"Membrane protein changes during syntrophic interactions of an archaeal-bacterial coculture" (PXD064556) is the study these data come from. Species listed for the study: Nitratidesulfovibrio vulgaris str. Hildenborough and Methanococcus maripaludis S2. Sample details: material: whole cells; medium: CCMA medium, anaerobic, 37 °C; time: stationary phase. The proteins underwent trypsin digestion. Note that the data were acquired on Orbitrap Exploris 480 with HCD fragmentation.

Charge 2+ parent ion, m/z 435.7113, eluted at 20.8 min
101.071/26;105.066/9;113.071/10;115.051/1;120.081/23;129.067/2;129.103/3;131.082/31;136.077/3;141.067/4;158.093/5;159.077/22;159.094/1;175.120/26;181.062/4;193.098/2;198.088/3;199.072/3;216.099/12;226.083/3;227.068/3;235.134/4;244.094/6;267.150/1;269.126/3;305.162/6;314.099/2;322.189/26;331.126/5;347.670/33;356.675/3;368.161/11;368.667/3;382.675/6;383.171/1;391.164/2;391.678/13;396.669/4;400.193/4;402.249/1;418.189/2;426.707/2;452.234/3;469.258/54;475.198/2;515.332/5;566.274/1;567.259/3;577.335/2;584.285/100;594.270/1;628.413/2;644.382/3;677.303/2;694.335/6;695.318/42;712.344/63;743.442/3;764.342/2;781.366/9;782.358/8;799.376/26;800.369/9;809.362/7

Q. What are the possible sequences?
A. ASQDFFR
Match probability: 0.99
Other possibilities: none in contention

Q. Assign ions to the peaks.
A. 175.120 = y1+ | 322.189 = y2+ | 469.258 = y3+ | 584.285 = y4+ | 712.344 = y5+ | 356.675 = y5++ | 799.376 = y6+ | 400.193 = y6++ | 159.077 = b2+ | 158.093 = y1-NH3+ | 305.162 = y2-NH3+ | 452.234 = y3-NH3+ | 566.274 = y4-H2O+ | 567.259 = y4-NH3+ | 694.335 = y5-H2O+ | 695.318 = y5-NH3+ | 347.670 = y5-H2O++ | 781.366 = y6-H2O+ | 391.678 = y6-NH3++ | 141.067 = b2-H2O+ | 269.126 = b3-H2O+ | 131.082 = a2+ | 426.707 = prec-H2O++ | 198.088 = SQ-H2O internal | 216.099 = SQ internal | 331.126 = SQD internal | 391.164 = QDF internal | 101.071 = immonium Q | 120.081 = immonium F
Likely interfering peptide: AGDLVALGR/2 at m/z 436.26, with 129.067 = b2+ | 244.094 = b3+ | 515.332 = y5+ | 628.413 = y6+ | 743.442 = y7+